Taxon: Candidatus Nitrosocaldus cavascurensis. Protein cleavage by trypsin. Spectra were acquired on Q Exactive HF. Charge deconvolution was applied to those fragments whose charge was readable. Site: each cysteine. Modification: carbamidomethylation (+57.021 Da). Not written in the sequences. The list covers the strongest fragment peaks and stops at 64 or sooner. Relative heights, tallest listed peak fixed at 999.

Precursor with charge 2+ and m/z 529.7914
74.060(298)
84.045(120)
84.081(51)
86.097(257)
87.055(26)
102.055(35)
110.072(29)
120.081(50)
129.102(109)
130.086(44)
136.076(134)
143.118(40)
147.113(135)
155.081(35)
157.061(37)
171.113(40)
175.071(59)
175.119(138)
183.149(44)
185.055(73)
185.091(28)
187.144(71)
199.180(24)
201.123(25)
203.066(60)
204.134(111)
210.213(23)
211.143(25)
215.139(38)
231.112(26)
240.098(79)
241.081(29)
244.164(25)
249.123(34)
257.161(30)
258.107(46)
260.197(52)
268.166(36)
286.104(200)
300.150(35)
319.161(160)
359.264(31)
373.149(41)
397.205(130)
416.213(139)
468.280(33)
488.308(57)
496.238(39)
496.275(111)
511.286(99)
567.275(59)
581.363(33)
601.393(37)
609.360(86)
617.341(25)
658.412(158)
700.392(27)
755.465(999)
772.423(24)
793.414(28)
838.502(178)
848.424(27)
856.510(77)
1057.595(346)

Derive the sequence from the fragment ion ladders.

Precursor at m/z 529.7914 and 2+, hence neutral mass 1057.568 Da.

The y ions, taken from the C-terminus, build up from water plus a proton (19.018):
y1 147.113: +128.095 = K
y2 260.197: +113.084 = L/I
y3 359.264: +99.067 = V
y4 488.308: +129.044 = E
y5 601.393: +113.085 = L/I
y6 658.412: +57.019 = G
y7 755.465: +97.053 = P
y8 856.510: +101.045 = T
What is left from the last y ion to MH+: 202.07 = a gap, perhaps A + M, or D + S

These singly charged ions give only part of the sequence: [202.07 Da]TPGLEVLK. Read L as L or I.

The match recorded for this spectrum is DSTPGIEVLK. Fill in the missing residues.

202.07: DS, 202.059 by calculation
The whole peptide comes to 1057.566 Da, against 1057.568 measured.

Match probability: 0.99
Peak assignments: imm. T 74.06; imm. E-H2O 84.05; imm. K-NH3 84.08; imm. L/I 86.10; imm. E 102.06; y(1)-H2O 129.10; y(1)-NH3 130.09; internal GI-CO 143.12; y(1) 147.11; internal PG 155.08; internal GI 171.11; a(2) 175.07; b(2)-H2O 185.06; b(2) 203.07; y(2) 260.20; internal PGI 268.17; b(3)-H2O 286.10; y(3) 359.26; internal PGIE 397.21; y(4) 488.31; internal PGIEV 496.28; y(5) 601.39; internal PGIEVL 609.36; y(6) 658.41; y(7) 755.47; y(8)-H2O 838.50; y(8) 856.51